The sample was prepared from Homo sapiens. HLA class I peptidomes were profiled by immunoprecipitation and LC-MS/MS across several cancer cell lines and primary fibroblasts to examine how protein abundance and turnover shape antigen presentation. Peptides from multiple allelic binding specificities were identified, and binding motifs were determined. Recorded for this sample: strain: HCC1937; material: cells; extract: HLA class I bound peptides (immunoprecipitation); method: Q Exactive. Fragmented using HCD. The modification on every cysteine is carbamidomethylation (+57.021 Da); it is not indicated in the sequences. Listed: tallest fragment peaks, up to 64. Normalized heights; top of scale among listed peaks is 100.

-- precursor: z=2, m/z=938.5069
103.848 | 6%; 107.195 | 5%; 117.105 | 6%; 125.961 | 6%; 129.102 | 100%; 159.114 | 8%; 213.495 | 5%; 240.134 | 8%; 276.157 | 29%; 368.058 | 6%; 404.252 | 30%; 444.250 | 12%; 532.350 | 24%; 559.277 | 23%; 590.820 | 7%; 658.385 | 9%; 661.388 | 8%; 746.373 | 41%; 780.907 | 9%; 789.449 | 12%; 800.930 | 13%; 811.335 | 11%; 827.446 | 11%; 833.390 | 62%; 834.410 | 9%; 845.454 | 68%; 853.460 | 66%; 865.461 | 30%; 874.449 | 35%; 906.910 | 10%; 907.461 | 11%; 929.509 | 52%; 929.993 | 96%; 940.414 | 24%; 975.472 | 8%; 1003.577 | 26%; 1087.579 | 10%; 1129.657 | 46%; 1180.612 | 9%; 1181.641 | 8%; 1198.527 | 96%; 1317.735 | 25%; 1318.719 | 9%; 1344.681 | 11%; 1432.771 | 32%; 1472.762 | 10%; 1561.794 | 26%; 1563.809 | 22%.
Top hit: SVKEDSNLTLQEKKEK, high, 99%
Modifications: none
Intensity explained: 54%
Protein: Ras GTPase-activating-like protein IQGAP1 (IQGAP1, P46940)
Location: 1443-1458
Precursor neutral mass: 1874.999 Da
Explained peaks:
- y1-H2O, 129.102
- a2, 159.114
- y2, 276.157
- y3, 404.252
- b4, 444.250
- y4, 532.350
- b5, 559.277
- y5, 661.388
- y6, 789.449
- b14++, 800.930
- y14++, 845.454
- b15++, 865.461
- prec-H2O++, 929.509
- prec-NH3++, 929.993
- y8, 1003.577
- b10, 1087.579
- y11, 1317.735
- b12, 1344.681
- y12, 1432.771
- b13, 1472.762
- y13, 1561.794